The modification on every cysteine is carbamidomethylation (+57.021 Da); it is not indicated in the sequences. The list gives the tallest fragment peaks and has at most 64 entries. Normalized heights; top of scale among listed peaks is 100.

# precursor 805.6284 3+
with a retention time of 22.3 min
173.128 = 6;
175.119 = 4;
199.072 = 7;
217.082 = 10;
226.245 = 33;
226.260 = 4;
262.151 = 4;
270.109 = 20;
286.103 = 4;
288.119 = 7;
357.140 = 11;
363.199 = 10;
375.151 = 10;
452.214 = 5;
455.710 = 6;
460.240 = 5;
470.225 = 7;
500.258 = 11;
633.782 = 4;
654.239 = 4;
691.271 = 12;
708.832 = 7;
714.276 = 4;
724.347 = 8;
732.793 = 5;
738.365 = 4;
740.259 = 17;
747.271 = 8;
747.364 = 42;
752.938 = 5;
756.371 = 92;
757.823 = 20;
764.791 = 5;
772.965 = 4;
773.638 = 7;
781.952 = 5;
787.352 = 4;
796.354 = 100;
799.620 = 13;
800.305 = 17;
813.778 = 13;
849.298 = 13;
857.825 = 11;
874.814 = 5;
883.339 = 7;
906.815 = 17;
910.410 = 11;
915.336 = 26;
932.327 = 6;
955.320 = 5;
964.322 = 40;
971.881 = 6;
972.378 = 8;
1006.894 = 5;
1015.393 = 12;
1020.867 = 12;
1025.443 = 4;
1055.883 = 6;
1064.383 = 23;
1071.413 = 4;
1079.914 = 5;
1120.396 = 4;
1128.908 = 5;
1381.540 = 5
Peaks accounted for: y1 +R (175.119); y2 +S (262.151); y3 +T (363.199); y4 +H (500.258); y6 +SH (724.347); y8 +GE (910.410); y8 2+ (455.710); y9 +D (1025.443); y11 2+ +S(ph)D (654.239); y13 2+ +GD (740.259); y14 2+ +M(ox) (813.778); y15 2+ +A (849.298); y16 2+ +D (906.815); y17 2+ +D (964.322); y18 2+ +L (1020.867); y19 2+ +S (1064.383); y20 2+ +E (1128.908); y20 3+ (752.938); y21 3+ +S (781.952); b3 +ASE (288.119); b4 +S (375.151); y13-H3PO4 (1381.540); y13-H3PO4 2+ (691.271); y14-H3PO4 2+ (764.791); y15-H3PO4 2+ (800.305); y16-H3PO4 2+ (857.825); y16-CH4SO 2+ (874.814); y17-H3PO4 2+ (915.336); y17-CH4SO 2+ (932.327); y17-H2O 2+ (955.320); y18-H3PO4 2+ (971.881); y19-H3PO4 2+ (1015.393); y20-H3PO4 2+ (1079.914); y20-NH3 2+ (1120.396); b3-H2O (270.109); b4-H2O (357.140); b5-H2O (470.225); parent-H3PO4 3+ (772.965); parent-H2O 3+ (799.620); int. SE-H2O (199.072); int. SE (217.082); y18-H3PO4 2+ isotope (972.378)
Call: ASESLDDAM(ox)GDS(ph)DDGESHHTSR, very strong, 99%
Molecular formula: C88H136N29O47PS
Precursor error: +1.3 ppm
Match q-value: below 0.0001

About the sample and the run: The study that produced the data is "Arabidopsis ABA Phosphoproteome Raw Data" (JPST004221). Species sampled: Arabidopsis thaliana. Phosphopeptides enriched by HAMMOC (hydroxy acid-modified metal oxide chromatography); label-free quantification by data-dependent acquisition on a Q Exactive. The sample: strain: Col-0; genotype: wild type; material: shoot; treatment: abscisic acid (ABA); dose: 50 µM; time: 90 min; extract: phosphopeptide enrichment (HAMMOC). Digestion protease: trypsin. The instrument in this experiment was Q Exactive; ions were fragmented by HCD.